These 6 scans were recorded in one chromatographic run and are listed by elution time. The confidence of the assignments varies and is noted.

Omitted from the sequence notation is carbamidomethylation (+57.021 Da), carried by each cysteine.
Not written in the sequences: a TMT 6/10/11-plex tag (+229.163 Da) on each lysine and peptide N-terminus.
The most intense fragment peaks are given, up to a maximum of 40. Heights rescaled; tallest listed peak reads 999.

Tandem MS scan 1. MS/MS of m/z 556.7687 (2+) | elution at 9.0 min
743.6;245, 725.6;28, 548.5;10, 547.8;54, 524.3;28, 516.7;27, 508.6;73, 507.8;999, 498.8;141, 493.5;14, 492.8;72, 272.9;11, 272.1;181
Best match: TQGASS[Phospho]PR
Chance of being right: 75%
Not ruled out: TQGAS[Phospho]SPR [10%]
What each peak is under the best match: 272.1 = y(2) | 507.8 = prec-H3PO4 2+ | 547.8 = prec-H2O 2+ | 743.6 = b(6)-H3PO4

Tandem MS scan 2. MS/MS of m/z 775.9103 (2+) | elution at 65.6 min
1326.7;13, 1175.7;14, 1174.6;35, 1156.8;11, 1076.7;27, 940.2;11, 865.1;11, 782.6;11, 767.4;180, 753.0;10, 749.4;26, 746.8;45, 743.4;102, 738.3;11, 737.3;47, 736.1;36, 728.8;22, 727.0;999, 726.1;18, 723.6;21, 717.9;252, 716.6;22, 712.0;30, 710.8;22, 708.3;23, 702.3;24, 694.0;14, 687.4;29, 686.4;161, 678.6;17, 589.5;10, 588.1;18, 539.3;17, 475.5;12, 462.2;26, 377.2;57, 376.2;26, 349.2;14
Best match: FPHSS[Phospho]PNVK
Chance of being right: 85%
Not ruled out: FPHS[Phospho]SPNVK [10%]
Modified residues: phosphorylation on S5
Formula: C62[13C]8H110N15[15N]2O20P
What each peak is under the best match: 349.2 = a(1) | 376.2 = y(1) | 377.2 = b(1) | 686.4 = y(4) | 687.4 = y(4) 13C | 727.0 = prec-H3PO4 2+ | 1076.7 = y(8)-H3PO4 | 1174.6 = y(8)

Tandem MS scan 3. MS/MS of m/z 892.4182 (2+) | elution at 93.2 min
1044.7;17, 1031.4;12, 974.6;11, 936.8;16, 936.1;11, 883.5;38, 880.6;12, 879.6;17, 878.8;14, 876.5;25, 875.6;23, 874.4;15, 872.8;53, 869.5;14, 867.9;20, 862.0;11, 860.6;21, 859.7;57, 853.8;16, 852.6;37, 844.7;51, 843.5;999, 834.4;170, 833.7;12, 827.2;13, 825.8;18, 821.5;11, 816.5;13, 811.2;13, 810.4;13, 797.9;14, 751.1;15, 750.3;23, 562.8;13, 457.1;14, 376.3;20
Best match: SGSGYEGS[Phospho]TSWK
Chance of being right: 70%
Not ruled out: SGSGYEGSTS[Phospho]WK [10%]; SGSGYEGST[Phospho]SWK [10%]
What each peak is under the best match: 750.3 = y(4) | 843.5 = prec-H3PO4 2+ | 876.5 = y(6)-H3PO4 | 883.5 = prec-H2O 2+

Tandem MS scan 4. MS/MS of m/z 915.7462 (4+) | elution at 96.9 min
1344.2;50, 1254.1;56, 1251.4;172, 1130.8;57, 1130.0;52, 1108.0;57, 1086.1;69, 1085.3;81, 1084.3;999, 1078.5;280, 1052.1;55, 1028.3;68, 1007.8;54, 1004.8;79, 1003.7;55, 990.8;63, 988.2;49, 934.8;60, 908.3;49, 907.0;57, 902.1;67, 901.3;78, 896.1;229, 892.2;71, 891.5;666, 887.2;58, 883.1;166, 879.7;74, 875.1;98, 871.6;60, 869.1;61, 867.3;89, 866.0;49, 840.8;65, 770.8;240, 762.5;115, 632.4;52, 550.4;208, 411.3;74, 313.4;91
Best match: T[Phospho]PALSPQRPLTTQQPQSGTLKEPDSSK
Chance of being right: 40%
Not ruled out: TPALS[Phospho]PQRPLTTQQPQSGTLKEPDSSK [20%]; TPALSPQRPLTTQQPQS[Phospho]GTLKEPDSSK [15%]; TPALSPQRPLTTQQPQSGT[Phospho]LKEPDSSK [5%]
What each peak is under the best match: 411.3 = b(1) | 550.4 = y(3) | 762.5 = y(5) | 866.0 = b(14)-H3PO4 2+ | 1084.3 = y(26) 3+

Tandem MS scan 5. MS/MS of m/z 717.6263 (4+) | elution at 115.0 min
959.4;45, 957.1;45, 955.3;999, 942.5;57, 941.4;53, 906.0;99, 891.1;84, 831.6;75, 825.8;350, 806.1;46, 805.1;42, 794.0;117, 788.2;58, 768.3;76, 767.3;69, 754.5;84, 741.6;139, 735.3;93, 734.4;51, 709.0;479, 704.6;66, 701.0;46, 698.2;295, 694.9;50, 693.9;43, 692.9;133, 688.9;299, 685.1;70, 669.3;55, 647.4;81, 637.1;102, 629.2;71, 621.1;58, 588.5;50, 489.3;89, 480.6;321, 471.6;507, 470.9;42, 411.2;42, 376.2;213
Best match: T[Phospho]PALS[Phospho]PQRPLTTQQPQSGTLK
Chance of being right: 85%
Not ruled out: -
Modified residues: phosphorylation on T1 and phosphorylation on S5
Formula: C113[13C]8H207N31[15N]2O42P2
What each peak is: 376.2 = y(1) | 411.2 = b(1) | 480.6 = y(7) 2+ | 489.3 = y(2) | 647.4 = y(4) | 669.3 = b(9) 2+ | 734.4 = y(5) | 891.1 = b(13) 2+ | 906.0 = b(14)-H3PO4 2+ | 941.4 = y(7)-H2O | 942.5 = y(7)-NH3 | 955.3 = b(14) 2+ | 959.4 = y(7)

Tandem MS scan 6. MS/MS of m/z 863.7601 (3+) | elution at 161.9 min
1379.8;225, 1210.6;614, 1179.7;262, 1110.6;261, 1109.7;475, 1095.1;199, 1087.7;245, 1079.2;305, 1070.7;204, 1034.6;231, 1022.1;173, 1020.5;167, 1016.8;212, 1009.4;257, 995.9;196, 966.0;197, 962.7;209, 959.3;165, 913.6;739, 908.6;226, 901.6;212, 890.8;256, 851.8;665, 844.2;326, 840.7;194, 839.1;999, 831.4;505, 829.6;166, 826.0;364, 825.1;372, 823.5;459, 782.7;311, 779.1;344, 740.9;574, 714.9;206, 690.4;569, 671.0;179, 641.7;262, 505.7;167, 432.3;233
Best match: NAAGEAGLPVTPGSGPWGS[Phospho]AASLGR
Chance of being right: 60%
Not ruled out: NAAGEAGLPVTPGS[Phospho]GPWGSAASLGR [20%]; NAAGEAGLPVTPGSGPWGSAAS[Phospho]LGR [10%]
What each peak is under the best match: 432.3 = y(4) | 641.7 = y(13) 2+ or y(14)-H3PO4 2+ | 690.4 = y(14) 2+ | 740.9 = y(15) 2+ | 831.4 = prec-H3PO4 3+ | 839.1 = y(17) 2+ | 913.6 = b(8) | 959.3 = y(20) 2+ or b(19)-H3PO4 2+ | 1070.7 = b(21)-H2O 2+ | 1079.2 = y(23)-H2O 2+ or b(21) 2+ | 1109.7 = b(10) | 1110.6 = b(10) 13C | 1179.7 = b(23) 2+ | 1210.6 = b(11) | 1379.8 = y(14)

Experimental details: Sample species: Mus musculus. The sample: material: striatum; treatment: L-DOPA; extract: phosphopeptide enrichment (Fe-NTA). Digestion enzyme: trypsin. Note that the data were acquired on Orbitrap Fusion with CID fragmentation. Fragment masses are of low resolution, good to about 0.5 m/z.